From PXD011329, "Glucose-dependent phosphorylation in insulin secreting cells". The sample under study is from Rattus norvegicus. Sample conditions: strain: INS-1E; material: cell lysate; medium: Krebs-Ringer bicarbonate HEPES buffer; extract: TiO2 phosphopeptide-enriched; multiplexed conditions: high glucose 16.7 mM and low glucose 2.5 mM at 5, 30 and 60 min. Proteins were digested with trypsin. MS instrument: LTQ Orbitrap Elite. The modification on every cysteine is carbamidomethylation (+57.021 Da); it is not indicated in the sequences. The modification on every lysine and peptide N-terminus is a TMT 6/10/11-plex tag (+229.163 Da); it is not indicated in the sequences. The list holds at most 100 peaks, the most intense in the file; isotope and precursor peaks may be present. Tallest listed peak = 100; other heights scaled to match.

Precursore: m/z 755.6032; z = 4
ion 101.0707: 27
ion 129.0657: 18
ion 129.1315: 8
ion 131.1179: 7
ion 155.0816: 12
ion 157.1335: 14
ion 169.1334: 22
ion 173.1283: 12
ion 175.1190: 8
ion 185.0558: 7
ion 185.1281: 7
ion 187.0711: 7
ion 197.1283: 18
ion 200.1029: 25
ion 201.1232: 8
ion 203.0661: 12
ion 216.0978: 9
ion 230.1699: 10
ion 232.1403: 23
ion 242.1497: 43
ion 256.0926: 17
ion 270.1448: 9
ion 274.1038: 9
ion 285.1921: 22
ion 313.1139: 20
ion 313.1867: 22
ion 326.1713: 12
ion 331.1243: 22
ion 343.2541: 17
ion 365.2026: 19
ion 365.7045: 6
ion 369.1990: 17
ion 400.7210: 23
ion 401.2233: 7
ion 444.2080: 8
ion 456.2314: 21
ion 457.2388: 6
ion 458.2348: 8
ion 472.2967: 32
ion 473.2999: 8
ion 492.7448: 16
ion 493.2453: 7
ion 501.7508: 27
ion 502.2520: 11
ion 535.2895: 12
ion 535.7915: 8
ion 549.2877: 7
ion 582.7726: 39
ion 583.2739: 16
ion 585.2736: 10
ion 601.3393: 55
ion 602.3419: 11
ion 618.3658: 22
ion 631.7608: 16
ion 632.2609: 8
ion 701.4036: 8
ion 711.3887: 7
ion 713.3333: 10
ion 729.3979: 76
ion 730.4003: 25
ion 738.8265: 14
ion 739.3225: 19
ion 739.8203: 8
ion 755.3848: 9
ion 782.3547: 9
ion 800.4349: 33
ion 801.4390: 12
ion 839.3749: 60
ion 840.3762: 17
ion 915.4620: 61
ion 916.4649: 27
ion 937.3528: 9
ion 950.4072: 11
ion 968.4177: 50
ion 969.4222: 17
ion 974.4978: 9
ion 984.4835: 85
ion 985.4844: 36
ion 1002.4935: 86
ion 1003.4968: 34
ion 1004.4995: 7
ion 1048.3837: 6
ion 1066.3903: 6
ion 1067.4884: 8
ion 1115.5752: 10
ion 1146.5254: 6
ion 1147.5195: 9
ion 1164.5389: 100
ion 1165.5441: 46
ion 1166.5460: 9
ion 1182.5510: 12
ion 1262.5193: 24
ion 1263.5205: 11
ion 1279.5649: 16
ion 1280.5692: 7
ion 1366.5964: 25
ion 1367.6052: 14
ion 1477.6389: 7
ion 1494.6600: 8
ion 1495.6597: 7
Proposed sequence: LEEQADSIAGAIQSDPVEGS(ph)QESHGR - 0.99
Calculated mass: 3018.3771 Da | Error: +2.2 ppm | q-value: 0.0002 | Taxon: Rattus norvegicus
Peak identities: 175.1190 y1; 232.1403 y2; 369.1990 y3; 456.2314 y4; 585.2736 y5; 713.3333 y6; 937.3528 y8; 1066.3903 y9; 1262.5193 y11; 631.7608 y11^2+; 343.2541 b1; 472.2967 b2; 601.3393 b3; 729.3979 b4; 800.4349 b5; 915.4620 b6; 1002.4935 b7; 1115.5752 b8; 782.3547 y7-98; 839.3749 y8-98; 968.4177 y9-98; 1048.3837 y9-18; 1067.4884 y10-98; 1164.5389 y11-98; 582.7726 y11-98^2+; 1279.5649 y12-98; 1366.5964 y13-98; 1494.6600 y14-98; 711.3887 b4-18; 984.4835 b7-18; 701.4036 a4; 974.4978 a7; 129.0657 internal AG; 157.1335 internal IA-28; 169.1334 internal PV-28; 173.1283 internal SI-28; 185.0558 internal DS-18; 185.1281 internal IA; 187.0711 internal AD; 197.1283 internal PV; 200.1029 internal QA; 201.1232 internal SI; 203.0661 internal DS; 216.0978 internal QS; 242.1497 internal IQ; 256.0926 internal ADS-18; 274.1038 internal ADS; 313.1139 internal QSD-18; 313.1867 internal AIQ; 326.1713 internal PVE; 331.1243 internal QSD; 444.2080 internal IQSD; 101.0707 imm Q; 230.1699 cleaved tag; 129.1315 tag reporter; 457.2388 y4 13C; 473.2999 b2 13C; 583.2739 y11-98^2+ 13C; 602.3419 b3 13C; 632.2609 y11^2+ 13C; 730.4003 b4 13C; 801.4390 b5 13C; 840.3762 y8-98 13C; 916.4649 b6 13C; 969.4222 y9-98 13C; 985.4844 b7-18 13C; 1003.4968 b7 13C; 1004.4995 b7 13C2; 1165.5441 y11-98 13C; 1166.5460 y11-98 13C2; 1263.5205 y11 13C; 1280.5692 y12-98 13C; 1367.6052 y13-98 13C; 1495.6597 y14-98 13C